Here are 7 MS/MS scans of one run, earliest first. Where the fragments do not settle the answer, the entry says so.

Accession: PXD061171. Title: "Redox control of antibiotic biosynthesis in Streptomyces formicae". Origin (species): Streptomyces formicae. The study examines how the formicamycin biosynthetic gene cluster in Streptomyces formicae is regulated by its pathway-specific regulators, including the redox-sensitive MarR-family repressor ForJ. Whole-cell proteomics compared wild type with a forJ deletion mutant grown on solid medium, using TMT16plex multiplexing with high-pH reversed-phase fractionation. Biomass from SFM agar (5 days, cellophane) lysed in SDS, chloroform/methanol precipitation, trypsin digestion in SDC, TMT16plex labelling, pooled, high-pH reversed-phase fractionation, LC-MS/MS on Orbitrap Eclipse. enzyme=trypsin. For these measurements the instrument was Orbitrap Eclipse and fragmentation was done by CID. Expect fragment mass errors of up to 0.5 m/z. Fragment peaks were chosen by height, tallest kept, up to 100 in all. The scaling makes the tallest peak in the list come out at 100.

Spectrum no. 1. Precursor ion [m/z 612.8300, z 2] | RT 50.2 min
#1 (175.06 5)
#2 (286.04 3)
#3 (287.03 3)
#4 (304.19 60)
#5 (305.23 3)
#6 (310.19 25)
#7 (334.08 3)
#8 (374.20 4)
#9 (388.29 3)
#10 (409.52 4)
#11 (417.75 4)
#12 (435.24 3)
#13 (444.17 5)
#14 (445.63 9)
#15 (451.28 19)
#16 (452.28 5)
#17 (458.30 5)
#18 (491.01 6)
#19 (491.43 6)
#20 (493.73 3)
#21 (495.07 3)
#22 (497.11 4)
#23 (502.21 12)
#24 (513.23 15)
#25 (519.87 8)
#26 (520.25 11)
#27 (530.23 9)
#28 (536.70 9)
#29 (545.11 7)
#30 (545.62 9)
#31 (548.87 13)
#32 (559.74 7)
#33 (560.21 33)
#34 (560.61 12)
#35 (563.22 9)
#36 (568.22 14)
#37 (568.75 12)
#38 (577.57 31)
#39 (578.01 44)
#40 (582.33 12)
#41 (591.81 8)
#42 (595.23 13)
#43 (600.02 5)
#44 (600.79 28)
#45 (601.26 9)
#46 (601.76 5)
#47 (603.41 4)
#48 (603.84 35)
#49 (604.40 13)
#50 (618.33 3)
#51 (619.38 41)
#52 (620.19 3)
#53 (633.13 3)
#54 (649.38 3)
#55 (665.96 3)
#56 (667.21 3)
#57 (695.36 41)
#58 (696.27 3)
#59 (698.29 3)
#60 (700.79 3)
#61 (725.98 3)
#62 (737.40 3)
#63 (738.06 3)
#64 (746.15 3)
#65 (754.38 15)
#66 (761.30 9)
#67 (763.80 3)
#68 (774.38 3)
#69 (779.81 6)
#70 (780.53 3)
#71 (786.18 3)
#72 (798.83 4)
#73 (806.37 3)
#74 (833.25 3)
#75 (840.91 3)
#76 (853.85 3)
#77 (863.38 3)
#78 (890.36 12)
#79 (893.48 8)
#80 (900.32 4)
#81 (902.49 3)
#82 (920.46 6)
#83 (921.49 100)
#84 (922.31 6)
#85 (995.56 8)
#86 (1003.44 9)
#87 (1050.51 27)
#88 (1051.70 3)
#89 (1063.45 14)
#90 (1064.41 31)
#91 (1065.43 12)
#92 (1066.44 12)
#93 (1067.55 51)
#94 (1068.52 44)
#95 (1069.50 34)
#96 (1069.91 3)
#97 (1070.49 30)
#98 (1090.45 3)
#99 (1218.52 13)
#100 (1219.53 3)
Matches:
1. (+304.21)-GGYLPEER | moderate
What each peak is:
* 175.06 = y_1
* 286.04 = y_2-18
* 304.19 = y_2
* 334.08 = a_1
* 513.23 = y_4-17
* 530.23 = y_4
* 582.33 = b_3
* 603.84 = p-18^2
* 695.36 = b_4
* 696.27 = b_4 isotope
* 774.38 = b_5-18
* 806.37 = y_6
* 863.38 = y_7
* 921.49 = b_6
* 922.31 = b_6 isotope
* 1050.51 = b_7
* 1051.70 = b_7 isotope

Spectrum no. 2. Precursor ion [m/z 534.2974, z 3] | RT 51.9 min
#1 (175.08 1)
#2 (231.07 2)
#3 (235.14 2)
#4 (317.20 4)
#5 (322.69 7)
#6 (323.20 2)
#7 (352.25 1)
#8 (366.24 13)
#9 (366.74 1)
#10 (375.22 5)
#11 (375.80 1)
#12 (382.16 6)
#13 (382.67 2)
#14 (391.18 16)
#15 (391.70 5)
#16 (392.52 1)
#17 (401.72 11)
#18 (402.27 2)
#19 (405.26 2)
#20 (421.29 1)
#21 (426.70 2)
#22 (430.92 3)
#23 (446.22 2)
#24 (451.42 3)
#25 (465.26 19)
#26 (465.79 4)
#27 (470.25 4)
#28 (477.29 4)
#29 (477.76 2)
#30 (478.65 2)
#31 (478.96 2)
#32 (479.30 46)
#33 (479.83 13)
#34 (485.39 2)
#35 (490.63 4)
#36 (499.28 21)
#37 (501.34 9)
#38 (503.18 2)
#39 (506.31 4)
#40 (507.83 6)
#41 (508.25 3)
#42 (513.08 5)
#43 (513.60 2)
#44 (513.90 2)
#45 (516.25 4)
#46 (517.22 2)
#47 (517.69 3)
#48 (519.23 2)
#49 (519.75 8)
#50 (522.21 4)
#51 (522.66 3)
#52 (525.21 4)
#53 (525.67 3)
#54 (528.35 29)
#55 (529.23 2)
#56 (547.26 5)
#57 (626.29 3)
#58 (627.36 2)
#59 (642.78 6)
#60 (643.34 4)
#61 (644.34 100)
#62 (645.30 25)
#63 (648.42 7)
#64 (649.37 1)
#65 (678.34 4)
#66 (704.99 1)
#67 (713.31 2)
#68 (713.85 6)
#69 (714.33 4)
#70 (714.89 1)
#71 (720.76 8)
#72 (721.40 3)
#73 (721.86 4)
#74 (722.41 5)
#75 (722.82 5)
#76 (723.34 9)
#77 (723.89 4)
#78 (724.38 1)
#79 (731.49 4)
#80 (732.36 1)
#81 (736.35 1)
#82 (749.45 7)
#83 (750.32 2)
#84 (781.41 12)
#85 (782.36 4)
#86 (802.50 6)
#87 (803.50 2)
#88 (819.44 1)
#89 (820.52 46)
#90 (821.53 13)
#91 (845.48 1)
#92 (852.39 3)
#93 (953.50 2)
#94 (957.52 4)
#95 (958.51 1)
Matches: no confident match

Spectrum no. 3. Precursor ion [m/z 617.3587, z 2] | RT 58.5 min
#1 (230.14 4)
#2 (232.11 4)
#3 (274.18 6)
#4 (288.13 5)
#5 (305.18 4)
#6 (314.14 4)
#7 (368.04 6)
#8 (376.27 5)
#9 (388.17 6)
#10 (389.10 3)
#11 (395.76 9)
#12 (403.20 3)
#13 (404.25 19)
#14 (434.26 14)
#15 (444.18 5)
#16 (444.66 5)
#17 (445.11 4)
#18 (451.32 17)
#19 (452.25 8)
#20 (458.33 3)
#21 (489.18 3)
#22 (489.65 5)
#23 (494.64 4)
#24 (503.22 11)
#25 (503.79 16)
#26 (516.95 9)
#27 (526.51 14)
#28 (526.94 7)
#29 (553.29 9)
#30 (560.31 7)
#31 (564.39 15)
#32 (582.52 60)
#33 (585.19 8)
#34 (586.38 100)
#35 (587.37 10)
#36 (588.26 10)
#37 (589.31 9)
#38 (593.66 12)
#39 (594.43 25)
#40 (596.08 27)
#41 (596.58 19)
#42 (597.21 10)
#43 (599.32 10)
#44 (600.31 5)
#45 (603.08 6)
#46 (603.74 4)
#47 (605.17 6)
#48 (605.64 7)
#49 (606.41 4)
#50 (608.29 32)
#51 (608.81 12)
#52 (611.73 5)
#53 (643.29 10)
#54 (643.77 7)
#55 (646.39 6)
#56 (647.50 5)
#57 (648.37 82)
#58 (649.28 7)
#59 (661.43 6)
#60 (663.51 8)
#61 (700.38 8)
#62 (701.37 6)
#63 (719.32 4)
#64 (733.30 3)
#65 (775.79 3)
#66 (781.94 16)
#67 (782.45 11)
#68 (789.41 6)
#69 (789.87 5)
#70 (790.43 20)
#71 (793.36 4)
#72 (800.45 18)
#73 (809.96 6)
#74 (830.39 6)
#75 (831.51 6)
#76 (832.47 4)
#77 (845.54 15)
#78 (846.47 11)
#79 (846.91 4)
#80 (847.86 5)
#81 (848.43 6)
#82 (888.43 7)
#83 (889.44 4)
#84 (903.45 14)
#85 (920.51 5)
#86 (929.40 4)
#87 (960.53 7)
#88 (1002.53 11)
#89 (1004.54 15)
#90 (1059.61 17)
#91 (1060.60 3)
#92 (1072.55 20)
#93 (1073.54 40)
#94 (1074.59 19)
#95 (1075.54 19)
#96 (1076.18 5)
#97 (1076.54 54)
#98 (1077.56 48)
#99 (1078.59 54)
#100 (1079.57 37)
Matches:
1. (+304.21)-EVDAALVGR | strong
What each peak is:
* 232.11 = y_2
* 314.14 = y_3-17
* 434.26 = b_1
* 586.38 = y_6
* 587.37 = y_6 isotope
* 608.29 = p-18^2
* 648.37 = b_3
* 649.28 = b_3 isotope
* 719.32 = b_4
* 782.45 = y_8-18
* 790.43 = b_5
* 800.45 = y_8
* 903.45 = b_6
* 1002.53 = b_7
* 1059.61 = b_8
* 1060.60 = b_8 isotope

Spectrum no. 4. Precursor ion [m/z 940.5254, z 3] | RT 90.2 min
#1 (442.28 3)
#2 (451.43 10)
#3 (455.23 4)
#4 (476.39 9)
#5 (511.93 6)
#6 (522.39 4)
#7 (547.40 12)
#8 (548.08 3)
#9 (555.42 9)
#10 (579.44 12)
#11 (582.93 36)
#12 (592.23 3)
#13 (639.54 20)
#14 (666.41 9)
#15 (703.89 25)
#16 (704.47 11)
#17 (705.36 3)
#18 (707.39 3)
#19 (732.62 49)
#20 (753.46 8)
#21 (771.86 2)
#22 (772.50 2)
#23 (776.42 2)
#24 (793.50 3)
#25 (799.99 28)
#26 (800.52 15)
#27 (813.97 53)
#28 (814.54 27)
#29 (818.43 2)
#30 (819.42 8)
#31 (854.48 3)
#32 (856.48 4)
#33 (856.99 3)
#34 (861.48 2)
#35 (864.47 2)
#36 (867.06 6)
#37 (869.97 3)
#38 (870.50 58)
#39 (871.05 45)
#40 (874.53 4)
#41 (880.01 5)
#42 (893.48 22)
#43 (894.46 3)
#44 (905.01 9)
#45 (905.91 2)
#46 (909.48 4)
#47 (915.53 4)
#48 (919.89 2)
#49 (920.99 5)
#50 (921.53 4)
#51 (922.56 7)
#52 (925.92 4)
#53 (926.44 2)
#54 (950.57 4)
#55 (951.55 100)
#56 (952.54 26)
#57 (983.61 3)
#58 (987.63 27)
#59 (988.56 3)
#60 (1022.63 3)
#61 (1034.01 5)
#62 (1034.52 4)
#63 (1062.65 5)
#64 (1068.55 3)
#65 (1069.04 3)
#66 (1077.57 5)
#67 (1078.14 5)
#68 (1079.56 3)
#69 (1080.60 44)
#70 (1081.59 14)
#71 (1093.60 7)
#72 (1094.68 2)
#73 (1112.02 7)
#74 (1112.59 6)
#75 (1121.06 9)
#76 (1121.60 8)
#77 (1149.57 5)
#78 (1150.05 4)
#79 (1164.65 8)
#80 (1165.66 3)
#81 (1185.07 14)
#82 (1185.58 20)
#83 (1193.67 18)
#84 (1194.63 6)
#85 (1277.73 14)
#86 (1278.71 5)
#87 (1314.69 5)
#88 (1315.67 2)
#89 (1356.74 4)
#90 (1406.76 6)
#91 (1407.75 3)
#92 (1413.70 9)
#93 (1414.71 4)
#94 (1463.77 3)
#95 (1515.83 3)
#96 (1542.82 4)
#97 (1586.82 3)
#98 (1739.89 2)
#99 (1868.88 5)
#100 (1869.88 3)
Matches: not identified

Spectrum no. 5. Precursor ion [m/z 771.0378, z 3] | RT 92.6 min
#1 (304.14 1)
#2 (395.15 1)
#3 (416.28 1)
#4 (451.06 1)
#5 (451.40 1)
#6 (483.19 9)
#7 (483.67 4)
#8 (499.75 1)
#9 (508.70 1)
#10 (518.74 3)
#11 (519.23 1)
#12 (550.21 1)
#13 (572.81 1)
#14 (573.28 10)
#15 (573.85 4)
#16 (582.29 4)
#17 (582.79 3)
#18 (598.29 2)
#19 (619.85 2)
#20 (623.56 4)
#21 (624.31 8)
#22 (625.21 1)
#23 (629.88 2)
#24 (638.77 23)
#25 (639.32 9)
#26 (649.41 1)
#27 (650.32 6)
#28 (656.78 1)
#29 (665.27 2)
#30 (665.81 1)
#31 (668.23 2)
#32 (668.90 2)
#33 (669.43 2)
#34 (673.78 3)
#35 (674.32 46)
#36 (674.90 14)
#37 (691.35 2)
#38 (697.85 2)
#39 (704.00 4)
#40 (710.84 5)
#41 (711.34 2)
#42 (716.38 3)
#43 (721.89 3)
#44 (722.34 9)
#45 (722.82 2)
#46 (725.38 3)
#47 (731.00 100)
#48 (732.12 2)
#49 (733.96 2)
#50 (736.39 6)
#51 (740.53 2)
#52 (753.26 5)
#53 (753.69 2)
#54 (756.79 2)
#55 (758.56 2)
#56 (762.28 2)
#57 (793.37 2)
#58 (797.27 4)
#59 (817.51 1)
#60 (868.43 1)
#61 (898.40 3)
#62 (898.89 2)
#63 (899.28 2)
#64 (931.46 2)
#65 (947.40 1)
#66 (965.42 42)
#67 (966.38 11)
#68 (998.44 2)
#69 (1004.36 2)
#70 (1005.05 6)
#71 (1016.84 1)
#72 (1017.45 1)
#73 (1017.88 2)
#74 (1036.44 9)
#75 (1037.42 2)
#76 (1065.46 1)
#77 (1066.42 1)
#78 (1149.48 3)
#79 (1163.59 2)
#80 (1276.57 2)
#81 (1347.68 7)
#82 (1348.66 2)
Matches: not identified

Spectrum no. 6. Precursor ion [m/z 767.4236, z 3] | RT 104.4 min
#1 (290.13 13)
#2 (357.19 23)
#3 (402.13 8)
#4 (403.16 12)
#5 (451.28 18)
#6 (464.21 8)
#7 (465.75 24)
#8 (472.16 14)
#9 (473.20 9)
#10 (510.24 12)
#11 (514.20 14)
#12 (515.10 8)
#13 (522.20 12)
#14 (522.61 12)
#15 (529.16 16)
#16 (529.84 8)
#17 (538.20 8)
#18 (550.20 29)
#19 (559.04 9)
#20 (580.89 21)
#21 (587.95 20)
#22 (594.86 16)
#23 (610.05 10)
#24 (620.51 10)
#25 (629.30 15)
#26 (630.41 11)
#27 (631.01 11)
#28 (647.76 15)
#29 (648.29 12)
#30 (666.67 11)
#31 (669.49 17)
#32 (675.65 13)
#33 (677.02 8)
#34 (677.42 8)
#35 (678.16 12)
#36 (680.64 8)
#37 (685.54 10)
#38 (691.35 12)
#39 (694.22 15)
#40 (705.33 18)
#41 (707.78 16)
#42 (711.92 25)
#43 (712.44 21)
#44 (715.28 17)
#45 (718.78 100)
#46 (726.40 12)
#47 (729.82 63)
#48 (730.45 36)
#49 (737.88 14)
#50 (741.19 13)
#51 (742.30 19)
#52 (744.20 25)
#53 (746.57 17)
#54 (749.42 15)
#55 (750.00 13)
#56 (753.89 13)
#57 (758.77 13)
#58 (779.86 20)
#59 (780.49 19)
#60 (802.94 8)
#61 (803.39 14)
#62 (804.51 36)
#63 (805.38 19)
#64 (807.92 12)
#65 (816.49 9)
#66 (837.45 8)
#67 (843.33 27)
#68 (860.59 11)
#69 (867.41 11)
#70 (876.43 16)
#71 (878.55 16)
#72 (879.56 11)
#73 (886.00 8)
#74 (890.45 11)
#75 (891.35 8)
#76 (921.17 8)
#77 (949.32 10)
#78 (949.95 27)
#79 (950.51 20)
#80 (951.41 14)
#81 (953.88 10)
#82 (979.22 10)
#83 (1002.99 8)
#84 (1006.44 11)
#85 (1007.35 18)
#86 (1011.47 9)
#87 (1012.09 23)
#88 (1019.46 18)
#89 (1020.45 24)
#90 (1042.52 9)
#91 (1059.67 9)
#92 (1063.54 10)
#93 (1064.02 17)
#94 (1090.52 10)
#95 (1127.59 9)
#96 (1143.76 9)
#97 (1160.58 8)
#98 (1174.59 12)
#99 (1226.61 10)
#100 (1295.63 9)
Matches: none found

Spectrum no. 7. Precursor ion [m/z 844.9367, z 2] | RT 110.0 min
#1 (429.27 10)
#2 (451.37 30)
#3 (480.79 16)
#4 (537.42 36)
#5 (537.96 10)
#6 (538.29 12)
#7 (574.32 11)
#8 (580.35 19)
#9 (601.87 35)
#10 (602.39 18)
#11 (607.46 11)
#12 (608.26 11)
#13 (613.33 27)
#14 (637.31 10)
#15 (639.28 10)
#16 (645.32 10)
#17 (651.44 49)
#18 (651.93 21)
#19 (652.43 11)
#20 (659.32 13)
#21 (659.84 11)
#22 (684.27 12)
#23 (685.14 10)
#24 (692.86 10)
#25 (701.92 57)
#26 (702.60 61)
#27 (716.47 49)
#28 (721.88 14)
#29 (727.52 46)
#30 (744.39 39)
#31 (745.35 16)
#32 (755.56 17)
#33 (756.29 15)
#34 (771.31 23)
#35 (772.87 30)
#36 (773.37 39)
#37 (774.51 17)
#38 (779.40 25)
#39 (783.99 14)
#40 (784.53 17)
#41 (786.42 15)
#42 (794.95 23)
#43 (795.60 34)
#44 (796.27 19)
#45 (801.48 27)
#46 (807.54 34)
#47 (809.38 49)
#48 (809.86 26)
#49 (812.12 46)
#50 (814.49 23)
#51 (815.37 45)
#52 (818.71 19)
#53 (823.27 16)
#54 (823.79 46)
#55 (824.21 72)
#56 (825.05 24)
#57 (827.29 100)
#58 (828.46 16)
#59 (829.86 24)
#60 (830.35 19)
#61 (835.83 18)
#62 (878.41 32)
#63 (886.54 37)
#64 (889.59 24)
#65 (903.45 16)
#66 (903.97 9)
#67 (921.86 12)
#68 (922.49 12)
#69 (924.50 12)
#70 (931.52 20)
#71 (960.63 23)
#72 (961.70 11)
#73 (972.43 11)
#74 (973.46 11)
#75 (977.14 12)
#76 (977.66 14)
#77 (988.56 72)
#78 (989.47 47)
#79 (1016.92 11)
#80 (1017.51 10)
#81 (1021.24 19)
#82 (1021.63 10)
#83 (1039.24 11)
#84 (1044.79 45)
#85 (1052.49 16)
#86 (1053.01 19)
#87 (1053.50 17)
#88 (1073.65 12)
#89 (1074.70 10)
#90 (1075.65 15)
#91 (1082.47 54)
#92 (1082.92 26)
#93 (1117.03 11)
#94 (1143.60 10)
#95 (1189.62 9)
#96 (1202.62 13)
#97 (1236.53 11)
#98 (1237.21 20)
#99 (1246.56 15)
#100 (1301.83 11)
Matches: none found